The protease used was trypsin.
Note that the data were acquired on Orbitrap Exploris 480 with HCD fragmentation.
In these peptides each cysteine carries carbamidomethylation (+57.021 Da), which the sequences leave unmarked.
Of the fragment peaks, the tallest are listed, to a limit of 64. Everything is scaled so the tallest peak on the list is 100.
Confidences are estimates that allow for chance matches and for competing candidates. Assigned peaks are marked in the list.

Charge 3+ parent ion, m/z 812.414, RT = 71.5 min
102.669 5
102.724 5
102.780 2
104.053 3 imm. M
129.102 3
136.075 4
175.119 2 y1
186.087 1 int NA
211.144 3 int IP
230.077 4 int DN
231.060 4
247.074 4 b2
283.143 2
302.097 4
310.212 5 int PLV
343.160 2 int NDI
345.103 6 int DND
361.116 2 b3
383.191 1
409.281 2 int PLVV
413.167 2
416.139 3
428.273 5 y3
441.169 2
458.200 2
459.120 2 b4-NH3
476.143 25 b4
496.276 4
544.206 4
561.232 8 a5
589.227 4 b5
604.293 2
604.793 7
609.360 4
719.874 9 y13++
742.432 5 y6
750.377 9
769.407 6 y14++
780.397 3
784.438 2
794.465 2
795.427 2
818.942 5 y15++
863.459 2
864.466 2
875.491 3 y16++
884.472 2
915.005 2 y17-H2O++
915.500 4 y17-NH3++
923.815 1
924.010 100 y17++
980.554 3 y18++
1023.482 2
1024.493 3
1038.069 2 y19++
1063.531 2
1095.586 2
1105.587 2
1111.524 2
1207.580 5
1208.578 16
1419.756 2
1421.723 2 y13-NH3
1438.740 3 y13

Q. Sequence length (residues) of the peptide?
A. The peptide is 22 residues long.

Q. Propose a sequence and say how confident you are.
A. MDNDIPLVVPEVNAADAKDRPR, 99%
Further peaks fit a co-eluting peptide: DDANPSCLPYSIDR, 2+, precursor 811.86. Ions: b2 231.060, b3 302.097, b4 416.139, y6 750.377, y7 863.459, y10 1207.580